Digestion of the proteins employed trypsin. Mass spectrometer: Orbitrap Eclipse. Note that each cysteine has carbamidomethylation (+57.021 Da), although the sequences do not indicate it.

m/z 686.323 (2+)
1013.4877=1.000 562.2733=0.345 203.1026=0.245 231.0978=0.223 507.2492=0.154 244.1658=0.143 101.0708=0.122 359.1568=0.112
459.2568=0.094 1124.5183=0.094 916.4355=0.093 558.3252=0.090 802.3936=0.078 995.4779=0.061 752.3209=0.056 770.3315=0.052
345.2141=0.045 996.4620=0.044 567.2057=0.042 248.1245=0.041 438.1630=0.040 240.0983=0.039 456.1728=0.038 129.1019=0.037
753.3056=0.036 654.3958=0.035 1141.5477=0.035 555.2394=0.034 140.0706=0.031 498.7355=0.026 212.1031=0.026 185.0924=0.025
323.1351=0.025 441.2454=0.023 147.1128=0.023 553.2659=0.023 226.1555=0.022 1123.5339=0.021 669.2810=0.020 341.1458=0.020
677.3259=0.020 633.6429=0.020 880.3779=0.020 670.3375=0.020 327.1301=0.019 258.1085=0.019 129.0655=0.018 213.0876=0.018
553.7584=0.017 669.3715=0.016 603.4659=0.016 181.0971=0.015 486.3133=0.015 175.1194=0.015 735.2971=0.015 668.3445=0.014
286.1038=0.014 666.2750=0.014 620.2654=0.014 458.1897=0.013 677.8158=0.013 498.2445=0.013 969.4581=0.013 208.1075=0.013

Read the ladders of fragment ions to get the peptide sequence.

The precursor at m/z 686.323 with charge 2+ has a neutral mass of 1370.631 Da.

y ladder, starting at 19.018 for water plus a proton, read from the C-terminus:
y1 147.1128: +128.0950 = K
y2 244.1658: +97.0530 = P
y3 345.2141: +101.0483 = T
y4 459.2568: +114.0427 = N
y5 558.3252: +99.0684 = V
y7 802.3936: +244.0684 = a gap consistent with D + E, or M(+15.99) + P
y8 916.4355: +114.0419 = N
y9 1013.4877: +97.0522 = P
y10 1141.5477: +128.0600 = Q
Last y ion to MH+: 230.09 = a gap consistent with E + T, or M + V

b series, reading in from the N-terminus, initial value a proton (1.007):
b2 231.0978: +230.0905 = a gap consistent with E + T, or M + V
b3 359.1568: +128.0590 = Q

Reading, N- to C-terminus: <230.0905>QPN<244.0684>VNTPK (unresolved stretches are given as masses).

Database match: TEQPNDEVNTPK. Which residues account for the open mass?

TE weighs 230.090, for the gap of 230.0905.
DE weighs 244.070, for the gap of 244.0684.
Total: 1370.631 Da calculated, 1370.631 Da from the precursor.

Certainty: high, 99%
Explained peaks: y1 (147.1128); y2 (244.1658); y3 (345.2141); y4 (459.2568); y5 (558.3252); y7 (802.3936); y8 (916.4355); y9 (1013.4877); y9++ (507.2492); y10 (1141.5477); b2 (231.0978); b3 (359.1568); y1-H2O (129.1019); y2-H2O (226.1555); y4-H2O (441.2454); y6-NH3 (670.3375); y9-H2O (995.4779); y9-NH3 (996.4620); y9-H2O++ (498.2445); y9-NH3++ (498.7355); y10-H2O (1123.5339); y10-NH3 (1124.5183); y10-H2O++ (562.2733); b2-H2O (213.0876); b3-H2O (341.1458); a2 (203.1026); precursor-NH3++ (677.8158); int. PN (212.1031); int. EQ-H2O (240.0983); int. EQ (258.1085); int. PND (327.1301); int. PNDE (456.1728); int. NDEV (458.1897); int. PNDEV (555.2394); int. PNDEVN (669.2810); imm. Q (101.0708)